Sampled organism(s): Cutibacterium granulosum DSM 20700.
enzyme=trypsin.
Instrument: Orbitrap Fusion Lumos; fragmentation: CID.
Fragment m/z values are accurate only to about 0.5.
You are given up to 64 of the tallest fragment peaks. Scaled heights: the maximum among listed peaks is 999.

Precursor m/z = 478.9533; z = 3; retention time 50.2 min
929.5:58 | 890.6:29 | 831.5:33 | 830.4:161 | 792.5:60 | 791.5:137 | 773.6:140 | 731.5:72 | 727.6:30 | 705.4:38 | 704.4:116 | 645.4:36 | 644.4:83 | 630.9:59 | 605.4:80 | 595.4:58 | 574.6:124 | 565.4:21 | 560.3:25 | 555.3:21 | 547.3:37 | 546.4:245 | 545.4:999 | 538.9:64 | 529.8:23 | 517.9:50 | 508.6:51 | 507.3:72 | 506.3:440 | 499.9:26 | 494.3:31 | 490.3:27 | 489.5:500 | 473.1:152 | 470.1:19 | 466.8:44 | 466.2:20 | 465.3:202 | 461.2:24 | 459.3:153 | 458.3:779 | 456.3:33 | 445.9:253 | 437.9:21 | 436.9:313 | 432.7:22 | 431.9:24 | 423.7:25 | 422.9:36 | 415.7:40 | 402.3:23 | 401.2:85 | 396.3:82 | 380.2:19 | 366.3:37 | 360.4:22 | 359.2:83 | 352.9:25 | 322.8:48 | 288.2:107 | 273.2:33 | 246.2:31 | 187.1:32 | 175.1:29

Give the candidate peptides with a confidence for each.
SVHVAPLSVSGLLR
Est. probability: 99%

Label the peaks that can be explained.
545.4 y5; 458.3 y4; 489.5 b10++; 436.9 b9-H2O++; 445.9 b9++; 546.4 y5 13C; 459.3 y4 13C; 473.1 p-H2O+++; 791.5 b8; 574.6 b12++; 704.4 b7; 288.2 y2; 401.2 y3; 644.4 y6; 396.3 b8++; 731.5 y7; 792.5 b8 13C; 630.9 b13++; 517.9 b11++; 322.8 y6++; 705.4 b7 13C; 366.3 y7++; 422.9 y8++; 645.4 y6 13C; 273.2 y5++; 187.1 b2; 494.3 b5; 890.6 b9; 175.1 y1; 352.9 b7++; 402.3 y3 13C

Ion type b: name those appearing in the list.
b2, b5, b7, b8, b9, b10, b11, b12 and b13.